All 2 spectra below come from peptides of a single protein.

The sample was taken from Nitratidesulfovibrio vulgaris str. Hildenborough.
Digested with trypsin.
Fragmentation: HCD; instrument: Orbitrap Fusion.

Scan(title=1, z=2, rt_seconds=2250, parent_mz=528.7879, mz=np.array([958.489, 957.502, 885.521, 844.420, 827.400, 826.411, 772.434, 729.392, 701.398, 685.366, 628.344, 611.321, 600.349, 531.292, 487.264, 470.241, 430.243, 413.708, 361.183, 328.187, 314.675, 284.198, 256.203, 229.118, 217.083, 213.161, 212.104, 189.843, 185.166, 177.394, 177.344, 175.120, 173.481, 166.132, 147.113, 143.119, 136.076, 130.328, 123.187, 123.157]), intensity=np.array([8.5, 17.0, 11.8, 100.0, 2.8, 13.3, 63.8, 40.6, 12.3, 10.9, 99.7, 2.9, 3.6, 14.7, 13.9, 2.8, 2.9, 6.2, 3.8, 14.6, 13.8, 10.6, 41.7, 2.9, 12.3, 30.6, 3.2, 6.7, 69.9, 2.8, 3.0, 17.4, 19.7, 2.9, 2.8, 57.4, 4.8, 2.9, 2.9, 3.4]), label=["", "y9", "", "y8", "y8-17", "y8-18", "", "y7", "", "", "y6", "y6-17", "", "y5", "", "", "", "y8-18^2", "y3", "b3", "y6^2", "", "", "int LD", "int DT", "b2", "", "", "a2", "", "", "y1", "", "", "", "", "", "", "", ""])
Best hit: VLDTPGLADR
Chance of being right: 99%

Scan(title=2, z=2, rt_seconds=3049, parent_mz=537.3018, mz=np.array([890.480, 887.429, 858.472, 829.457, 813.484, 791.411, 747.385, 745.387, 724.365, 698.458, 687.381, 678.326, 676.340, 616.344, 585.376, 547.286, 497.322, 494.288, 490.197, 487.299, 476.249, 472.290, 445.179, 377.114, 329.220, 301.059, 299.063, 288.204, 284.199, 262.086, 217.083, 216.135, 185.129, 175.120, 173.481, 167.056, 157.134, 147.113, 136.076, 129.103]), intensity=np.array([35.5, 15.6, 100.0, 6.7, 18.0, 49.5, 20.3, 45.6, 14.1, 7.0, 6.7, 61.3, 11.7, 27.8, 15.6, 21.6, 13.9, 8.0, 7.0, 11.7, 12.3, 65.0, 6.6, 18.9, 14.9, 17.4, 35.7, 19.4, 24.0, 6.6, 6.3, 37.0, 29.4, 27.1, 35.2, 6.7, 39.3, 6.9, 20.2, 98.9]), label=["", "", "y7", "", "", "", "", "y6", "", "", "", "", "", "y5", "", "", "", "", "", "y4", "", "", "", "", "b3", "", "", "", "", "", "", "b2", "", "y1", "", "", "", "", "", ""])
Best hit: SKLEEQIAR
Chance of being right: 99%
Likely also present: AIVLMAEATR (2+, m/z 537.80): b2 185.129, b3 284.199, y4 476.249, y5 547.286, y6 678.326, y7 791.411, y8 890.480

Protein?
D-lactate dehydrogenase (cytochrome) (DVU_0253, Q72FG1).

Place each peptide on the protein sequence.
VLDTPGLADR (206-215), SKLEEQIAR (340-348).

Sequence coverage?
19 of the 941 residues, or 2%.